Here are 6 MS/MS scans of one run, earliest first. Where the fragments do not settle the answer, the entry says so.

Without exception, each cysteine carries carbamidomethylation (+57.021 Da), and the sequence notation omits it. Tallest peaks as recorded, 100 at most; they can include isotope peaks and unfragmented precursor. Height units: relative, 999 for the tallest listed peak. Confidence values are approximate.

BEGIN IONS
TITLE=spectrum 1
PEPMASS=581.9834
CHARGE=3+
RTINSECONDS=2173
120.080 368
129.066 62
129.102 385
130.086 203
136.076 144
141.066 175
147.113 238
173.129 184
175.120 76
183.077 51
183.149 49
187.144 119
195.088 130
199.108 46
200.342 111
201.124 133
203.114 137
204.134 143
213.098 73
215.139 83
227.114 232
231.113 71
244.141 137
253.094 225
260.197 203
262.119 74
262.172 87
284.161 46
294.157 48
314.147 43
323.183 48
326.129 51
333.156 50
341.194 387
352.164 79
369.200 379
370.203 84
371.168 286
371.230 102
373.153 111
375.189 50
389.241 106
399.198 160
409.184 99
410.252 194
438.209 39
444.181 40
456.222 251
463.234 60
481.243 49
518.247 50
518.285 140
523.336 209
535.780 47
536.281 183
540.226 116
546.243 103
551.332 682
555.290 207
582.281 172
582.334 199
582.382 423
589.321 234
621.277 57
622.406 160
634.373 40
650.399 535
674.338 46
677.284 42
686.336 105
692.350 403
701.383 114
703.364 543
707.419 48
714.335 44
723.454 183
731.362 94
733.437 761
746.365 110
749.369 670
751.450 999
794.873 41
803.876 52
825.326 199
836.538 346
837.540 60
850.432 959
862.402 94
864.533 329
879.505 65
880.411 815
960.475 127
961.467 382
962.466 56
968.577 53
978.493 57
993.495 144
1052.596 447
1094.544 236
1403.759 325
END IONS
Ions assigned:
147.113 → y1 +K
204.134 → y2 +G
456.222 → y4 +DH
555.290 → y5 +V
692.350 → y6 +H
749.369 → y7 +G
375.189 → y7 2+
880.411 → y8 +M
993.495 → y9 +I
1094.544 → y10 +T
244.141 → b2 +SR
341.194 → b3 +P
551.332 → b5 +PI
650.399 → b6 +V
751.450 → b7 +T
864.533 → b8 +I
1052.596 → b10 +MG
1403.759 → b13 +HVD
129.102 → y1-H2O
130.086 → y1-NH3
438.209 → y4-H2O
674.338 → y6-H2O
731.362 → y7-H2O
862.402 → y8-H2O
227.114 → b2-NH3
323.183 → b3-H2O
733.437 → b7-H2O
518.285 → b10-NH3 2+
523.336 → a5
622.406 → a6
723.454 → a7
836.538 → a8
173.129 → int. VT-CO
187.144 → int. TI-CO
195.088 → int. GH
201.124 → int. VT
215.139 → int. TI
253.094 → int. DH
294.157 → int. GHV
326.129 → int. MGH
352.164 → int. HVD
409.184 → int. GHVD
837.540 → a8 M+1
What it could be:
1. SRPPIVTIMGHVDHGK, very strong, 99%
Intensity explained: 58%
Backbone bonds with an ion: 13 of 15
Likely interfering peptide: GGAQFNAEELK [z=2] - y2 260.197, b4 314.147, y3 389.241, y5 589.321, y6 703.364, y7 850.432, y8 978.493

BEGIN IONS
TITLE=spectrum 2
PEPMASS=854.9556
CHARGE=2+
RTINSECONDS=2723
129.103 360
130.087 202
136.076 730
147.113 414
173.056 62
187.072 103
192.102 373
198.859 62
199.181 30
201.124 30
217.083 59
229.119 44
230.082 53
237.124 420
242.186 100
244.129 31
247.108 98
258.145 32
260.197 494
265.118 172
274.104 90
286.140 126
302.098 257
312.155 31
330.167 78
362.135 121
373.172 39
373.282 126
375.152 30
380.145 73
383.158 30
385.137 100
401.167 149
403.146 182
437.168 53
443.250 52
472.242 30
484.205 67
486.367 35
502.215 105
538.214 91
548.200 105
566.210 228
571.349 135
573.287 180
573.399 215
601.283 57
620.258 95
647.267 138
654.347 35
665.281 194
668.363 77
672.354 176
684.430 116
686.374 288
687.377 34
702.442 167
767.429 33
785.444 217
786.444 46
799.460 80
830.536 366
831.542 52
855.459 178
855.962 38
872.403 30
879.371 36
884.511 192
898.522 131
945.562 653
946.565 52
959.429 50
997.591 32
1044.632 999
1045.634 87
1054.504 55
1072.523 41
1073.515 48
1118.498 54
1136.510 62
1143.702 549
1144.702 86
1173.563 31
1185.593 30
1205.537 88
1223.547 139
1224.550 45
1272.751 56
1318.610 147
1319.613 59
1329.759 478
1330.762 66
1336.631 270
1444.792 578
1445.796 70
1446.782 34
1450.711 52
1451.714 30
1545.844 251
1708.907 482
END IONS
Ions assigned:
147.113 → y1 +K
260.197 → y2 +L
373.282 → y3 +I
486.367 → y4 +L
573.399 → y5 +S
702.442 → y6 +E
830.536 → y7 +K
945.562 → y8 +D
1044.632 → y9 +V
1143.702 → y10 +V
1272.751 → y11 +E
1329.759 → y12 +G
1444.792 → y13 +D
1545.844 → y14 +T
265.118 → b2 +YT
380.145 → b3 +D
437.168 → b4 +G
566.210 → b5 +E
665.281 → b6 +V
879.371 → b8 +VD
1136.510 → b10 +KE
1223.547 → b11 +S
1336.631 → b12 +L
129.103 → y1-H2O
130.087 → y1-NH3
242.186 → y2-H2O
684.430 → y6-H2O
247.108 → b2-H2O
362.135 → b3-H2O
548.200 → b5-H2O
647.267 → b6-H2O
1118.498 → b10-H2O
1205.537 → b11-H2O
1318.610 → b12-H2O
237.124 → a2
538.214 → a5
1708.907 → precursor
173.056 → int. DG
187.072 → int. GE
201.124 → int. SL
217.083 → int. TD
229.119 → int. EV
244.129 → int. DK
258.145 → int. KE
274.104 → int. TDG
286.140 → int. GEV
302.098 → int. DGE
312.155 → int. ESL-H2O
330.167 → int. ESL
373.172 → int. DKE
401.167 → int. DGEV
403.146 → int. TDGE
443.250 → int. ESLI
472.242 → int. VDKE
136.076 → imm(Y)
831.542 → y7 M+1
946.565 → y8 M+1
1045.634 → y9 M+1
1144.702 → y10 M+1
1224.550 → b11 M+1
1319.613 → b12-H2O M+1
1330.762 → y12 M+1
1445.796 → y13 M+1
What it could be:
1. YTDGEVVDKESLILK, very strong, 99%
Intensity explained: 78%
Backbone bonds with an ion: 14 of 14

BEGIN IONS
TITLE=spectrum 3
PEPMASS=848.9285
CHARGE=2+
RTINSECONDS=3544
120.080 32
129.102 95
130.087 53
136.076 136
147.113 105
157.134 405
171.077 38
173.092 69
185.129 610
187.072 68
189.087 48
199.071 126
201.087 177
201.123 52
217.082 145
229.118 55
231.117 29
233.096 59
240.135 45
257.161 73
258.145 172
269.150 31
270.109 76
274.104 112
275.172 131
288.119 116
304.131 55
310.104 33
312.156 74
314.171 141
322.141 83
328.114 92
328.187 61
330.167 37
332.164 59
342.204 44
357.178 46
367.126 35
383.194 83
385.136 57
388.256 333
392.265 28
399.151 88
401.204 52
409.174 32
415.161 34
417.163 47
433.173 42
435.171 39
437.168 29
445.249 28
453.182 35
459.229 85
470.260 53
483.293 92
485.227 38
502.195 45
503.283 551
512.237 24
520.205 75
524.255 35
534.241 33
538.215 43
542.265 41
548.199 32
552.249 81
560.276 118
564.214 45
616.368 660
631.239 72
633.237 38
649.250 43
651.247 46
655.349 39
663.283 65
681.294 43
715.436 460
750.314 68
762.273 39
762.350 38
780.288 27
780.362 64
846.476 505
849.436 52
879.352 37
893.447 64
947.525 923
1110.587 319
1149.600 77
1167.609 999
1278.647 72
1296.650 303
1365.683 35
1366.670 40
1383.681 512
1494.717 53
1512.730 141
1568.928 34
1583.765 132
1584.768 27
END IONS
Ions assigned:
147.113 → y1 +K
275.172 → y2 +Q
388.256 → y3 +L
503.283 → y4 +D
616.368 → y5 +L
715.436 → y6 +V
846.476 → y7 +M
947.525 → y8 +T
1110.587 → y9 +Y
1167.609 → y10 +G
1296.650 → y11 +E
1383.681 → y12 +S
1512.730 → y13 +E
1583.765 → y14 +A
185.129 → b2 +IA
314.171 → b3 +E
401.204 → b4 +S
129.102 → y1-H2O
130.087 → y1-NH3
257.161 → y2-H2O
258.145 → y2-NH3
1149.600 → y10-H2O
1278.647 → y11-H2O
1365.683 → y12-H2O
1494.717 → y13-H2O
383.194 → b4-H2O
512.237 → b5-H2O
157.134 → a2
173.092 → int. AE-CO
187.072 → int. EG
189.087 → int. ES-CO
199.071 → int. ES-H2O
201.087 → int. AE
201.123 → int. LD-CO
217.082 → int. ES
229.118 → int. LD
231.117 → int. MV
233.096 → int. TM
270.109 → int. AES-H2O
274.104 → int. SEG
288.119 → int. AES
304.131 → int. GYT-H2O
322.141 → int. GYT
328.187 → int. VLD
332.164 → int. TMV
342.204 → int. LDL
357.178 → int. DLQ
417.163 → int. AESE
437.168 → int. SEGY
445.249 → int. TMVL
453.182 → int. GYTM
459.229 → int. MVLD
470.260 → int. LDLQ
136.076 → imm(Y)
1584.768 → y14 M+1
What it could be:
1. IAESEGYTMVLDLQK, very strong, 99%
Intensity explained: 82%
Backbone bonds with an ion: 14 of 14

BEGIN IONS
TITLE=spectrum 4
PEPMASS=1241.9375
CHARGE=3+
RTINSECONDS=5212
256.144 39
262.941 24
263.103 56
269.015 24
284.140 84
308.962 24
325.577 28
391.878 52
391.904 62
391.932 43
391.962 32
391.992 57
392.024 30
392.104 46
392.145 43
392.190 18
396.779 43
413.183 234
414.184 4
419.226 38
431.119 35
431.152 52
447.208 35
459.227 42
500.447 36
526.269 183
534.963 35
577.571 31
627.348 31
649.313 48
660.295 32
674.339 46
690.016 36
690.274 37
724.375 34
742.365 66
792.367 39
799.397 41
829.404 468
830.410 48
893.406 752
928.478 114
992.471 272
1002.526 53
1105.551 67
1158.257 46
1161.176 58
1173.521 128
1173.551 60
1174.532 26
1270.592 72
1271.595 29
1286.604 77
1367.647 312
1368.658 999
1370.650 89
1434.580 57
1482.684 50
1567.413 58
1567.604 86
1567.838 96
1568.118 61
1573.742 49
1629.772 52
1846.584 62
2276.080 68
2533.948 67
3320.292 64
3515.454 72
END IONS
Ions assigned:
419.226 → y4
649.313 → y6 +ET
893.406 → y8 +PM[Oxidation]
447.208 → y8 2+
992.471 → y9 +V
1105.551 → y10 +I
263.103 → b2 +FD
742.365 → b7
1002.526 → b9 +LF
829.404 → y8-CH4SO
928.478 → y9-CH4SO
1629.772 → y15-NH3
1482.684 → y27-H2O 2+
459.227 → b4-H2O
724.375 → b7-H2O
431.152 → int. SNND
627.348 → int. PPALFT
690.274 → int. PM[Oxidation]ETSQ
830.410 → y8-CH4SO M+1
What it could be:
1. FDLTPPALFTGDNMEISNNDIEALIVPM[Oxidation]ETSQGK, weak, 60%

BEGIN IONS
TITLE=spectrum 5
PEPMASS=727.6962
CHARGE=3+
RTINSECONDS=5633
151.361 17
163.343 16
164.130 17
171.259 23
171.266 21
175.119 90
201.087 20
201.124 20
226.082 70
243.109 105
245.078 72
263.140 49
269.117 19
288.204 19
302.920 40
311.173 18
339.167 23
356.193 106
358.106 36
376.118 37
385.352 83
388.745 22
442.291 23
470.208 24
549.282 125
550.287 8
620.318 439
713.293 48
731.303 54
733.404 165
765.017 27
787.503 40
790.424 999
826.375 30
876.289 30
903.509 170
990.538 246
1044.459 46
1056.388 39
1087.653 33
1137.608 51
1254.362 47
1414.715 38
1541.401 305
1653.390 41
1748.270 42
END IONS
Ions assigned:
175.119 → y1 +R
288.204 → y2 +I
549.282 → y4 +CT
620.318 → y5 +A
733.404 → y6 +I
790.424 → y7 +G
903.509 → y8 +L
990.538 → y9 +S
1137.608 → y10 +F
245.078 → b2 +ED
376.118 → b3 +M
731.303 → b6 +LNQ
1044.459 → b9 +LAE
358.106 → b3-H2O
713.293 → b6-H2O
826.375 → b7-H2O
201.087 → int. AE
201.124 → int. SL
243.109 → int. NQ
356.193 → int. LNQ
550.287 → y4 M+1
What it could be:
1. EDMLNQLAEFSLGIACTIR, very strong, 99%
Intensity explained: 72%
Backbone bonds with an ion: 12 of 18

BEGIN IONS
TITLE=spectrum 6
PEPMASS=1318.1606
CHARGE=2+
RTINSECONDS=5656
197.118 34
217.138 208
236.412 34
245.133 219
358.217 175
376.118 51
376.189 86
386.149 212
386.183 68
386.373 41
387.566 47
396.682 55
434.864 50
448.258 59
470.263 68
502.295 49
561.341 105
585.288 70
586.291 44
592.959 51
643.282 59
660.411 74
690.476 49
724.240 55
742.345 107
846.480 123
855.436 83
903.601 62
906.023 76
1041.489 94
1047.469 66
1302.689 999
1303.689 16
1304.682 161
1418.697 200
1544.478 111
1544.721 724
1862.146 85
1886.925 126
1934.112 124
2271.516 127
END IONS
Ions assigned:
448.258 → y4
561.341 → y5 +L
660.411 → y6 +V
846.480 → y8 +GE
1302.689 → y12
1886.925 → y18
245.133 → b2 +ML
358.217 → b3 +L
217.138 → a2
376.189 → int. LFD
470.263 → int. PTSAL
585.288 → int. PTSALD
586.291 → int. PTSALD M+1
1303.689 → y12 M+1
What it could be:
1. MLLFDEPTSALDPEMVGEVLAVMK, strong, 90%
Intensity explained: 45%
Backbone bonds with an ion: 8 of 23

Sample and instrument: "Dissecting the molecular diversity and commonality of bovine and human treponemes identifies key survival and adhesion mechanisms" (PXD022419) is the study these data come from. Recorded for this sample: organism: Treponema phagedenis; material: cell pellet. Proteins were subjected to digestion with trypsin. Measurements were performed with Q Exactive as the instrument.